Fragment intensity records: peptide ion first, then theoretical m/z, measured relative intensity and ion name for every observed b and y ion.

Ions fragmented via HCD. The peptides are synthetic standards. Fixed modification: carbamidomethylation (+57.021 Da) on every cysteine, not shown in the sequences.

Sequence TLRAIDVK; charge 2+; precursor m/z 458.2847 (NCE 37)
147.113=400 (y1)
215.139=40 (b2)
246.181=350 (y2)
335.698=10 (b6^2+)
371.240=80 (b3)
442.277=50 (b4)
555.361=60 (b5)
670.388=999 (b6)
769.457=30 (b7)

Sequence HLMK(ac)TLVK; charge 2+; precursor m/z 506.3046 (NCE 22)
147.113=240 (y1)
246.181=100 (y2)
251.150=899 (b2)
327.176=30 (b5^2+)
359.265=20 (y3)
382.191=60 (b3)
383.718=70 (b6^2+)
433.252=30 (b7^2+)
437.775=40 (y7^2+)
460.313=30 (y4)
552.296=40 (b4)
630.419=120 (y5)
653.344=70 (b5)
761.459=999 (y6)
766.428=200 (b6)
865.496=230 (b7)
874.543=390 (y7)

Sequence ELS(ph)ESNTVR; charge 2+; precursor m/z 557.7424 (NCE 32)
175.119=280 (y1)
243.134=70 (b2)
274.187=150 (y2)
375.235=230 (y3)
489.278=390 (y4)
493.221=10 (y8^2+)
576.310=999 (y5)
705.353=200 (y6)
872.351=150 (y7)

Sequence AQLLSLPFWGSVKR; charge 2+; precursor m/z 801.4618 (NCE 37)
175.119=150 (y1)
200.103=999 (b2)
303.214=30 (y2)
313.187=400 (b3)
402.282=20 (y3)
426.271=20 (b4)
488.772=40 (y8^2+)
489.314=10 (y4)
513.303=30 (b5)
546.336=90 (y5)
732.415=90 (y6)
879.484=50 (y7)
976.536=879 (y8)
1089.620=120 (y9)
1176.652=340 (y10)
1289.736=150 (y11)
1402.821=80 (y12)

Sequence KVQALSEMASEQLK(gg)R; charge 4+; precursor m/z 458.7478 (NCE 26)
175.119=370 (y1)
292.163=60 (y6^3+)
356.229=250 (b3)
359.522=120 (y8^3+)
394.225=140 (y5^2+)
417.257=470 (y2)
427.266=999 (b4)
437.741=500 (y6^2+)
473.259=789 (y7^2+)
530.341=280 (y3)
538.779=859 (y8^2+)
540.350=519 (b5)
553.291=80 (b14^3+)
603.301=290 (y9^2+)
627.382=190 (b6)
646.817=430 (y10^2+)
658.399=390 (y4)
756.425=569 (b7)
787.442=240 (y5)
874.474=320 (y6)
945.511=240 (y7)

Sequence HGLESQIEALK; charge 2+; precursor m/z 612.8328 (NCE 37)
147.113=799 (y1)
195.088=989 (b2)
260.197=440 (y2)
308.172=300 (b3)
326.656=40 (b6^2+)
331.234=430 (y3)
383.198=130 (b7^2+)
437.214=320 (b4)
447.719=110 (b8^2+)
460.277=270 (y4)
524.246=130 (b5)
573.361=170 (y5)
652.305=999 (b6)
701.419=30 (y6)
765.389=629 (b7)
788.451=180 (y7)
894.432=500 (b8)
917.494=200 (y8)
965.469=579 (b9)
1030.578=180 (y9)
1078.553=50 (b10)
1087.599=519 (y10)

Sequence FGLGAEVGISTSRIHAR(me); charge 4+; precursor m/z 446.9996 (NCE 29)
189.135=60 (y1)
205.097=40 (b2)
314.514=20 (y8^3+)
375.203=20 (b4)
377.228=50 (y6^2+)
427.751=120 (y7^2+)
446.240=30 (b5)
471.267=809 (y8^2+)
510.315=20 (y4)
527.809=190 (y9^2+)
556.320=999 (y10^2+)
575.282=100 (b6)
605.854=220 (y11^2+)
670.376=70 (y12^2+)
705.894=20 (y13^2+)
731.372=40 (b8)
734.405=130 (y14^2+)

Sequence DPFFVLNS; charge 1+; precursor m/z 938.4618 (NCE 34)
213.087=160 (b2)
220.093=100 (y2)
333.177=80 (y3)
360.155=999 (b3)
432.245=40 (y4)
507.224=689 (b4)
606.292=460 (b5)
719.376=80 (b6)

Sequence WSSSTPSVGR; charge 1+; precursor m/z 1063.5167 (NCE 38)
175.119=889 (y1)
232.140=270 (y2)
274.119=300 (b2)
331.209=220 (y3)
361.151=140 (b3)
418.241=130 (y4)
515.294=999 (y5)
616.341=150 (y6)
790.405=170 (y8)

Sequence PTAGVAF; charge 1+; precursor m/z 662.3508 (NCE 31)
199.108=180 (b2)
237.123=120 (y2)
270.145=280 (b3)
327.166=999 (b4)
426.235=539 (b5)
497.272=230 (b6)